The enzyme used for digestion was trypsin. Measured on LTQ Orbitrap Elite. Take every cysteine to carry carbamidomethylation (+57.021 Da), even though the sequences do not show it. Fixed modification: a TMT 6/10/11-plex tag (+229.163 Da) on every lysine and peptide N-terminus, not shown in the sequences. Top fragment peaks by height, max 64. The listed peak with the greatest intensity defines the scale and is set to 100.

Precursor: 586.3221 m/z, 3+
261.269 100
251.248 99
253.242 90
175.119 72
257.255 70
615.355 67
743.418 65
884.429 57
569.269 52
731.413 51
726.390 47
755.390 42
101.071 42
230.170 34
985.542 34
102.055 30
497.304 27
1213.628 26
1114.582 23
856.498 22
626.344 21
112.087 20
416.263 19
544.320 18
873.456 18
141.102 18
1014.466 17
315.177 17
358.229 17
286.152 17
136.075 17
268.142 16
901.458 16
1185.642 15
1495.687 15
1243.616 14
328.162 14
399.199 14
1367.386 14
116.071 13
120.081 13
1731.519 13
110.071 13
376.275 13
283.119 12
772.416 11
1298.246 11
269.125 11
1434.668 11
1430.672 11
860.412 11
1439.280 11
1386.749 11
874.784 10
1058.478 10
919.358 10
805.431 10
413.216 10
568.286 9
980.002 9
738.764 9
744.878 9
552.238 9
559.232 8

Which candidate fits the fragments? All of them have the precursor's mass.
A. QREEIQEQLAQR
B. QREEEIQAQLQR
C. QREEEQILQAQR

Candidate B: QREEEIQAQLQR. Count of matched b and y ions: 7 for A, 13 for B and 9 for C.

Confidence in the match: 99%
Annotation:
175.119  y1
615.355  y5
743.418  y6
884.429  b5-NH3
726.390  y6-NH3
755.390  b4-NH3
101.071  immonium Q
230.170  whole tag
985.542  y8
102.055  immonium E
497.304  b2-NH3
1213.628  b8
1114.582  y9
856.498  y7
626.344  b3-NH3
112.087  immonium R-NH3
416.263  y3
544.320  y4
873.456  a5
358.229  b1
286.152  y2-NH3
901.458  b5
1185.642  a8
1243.616  y10
328.162  int. QAQ
772.416  b4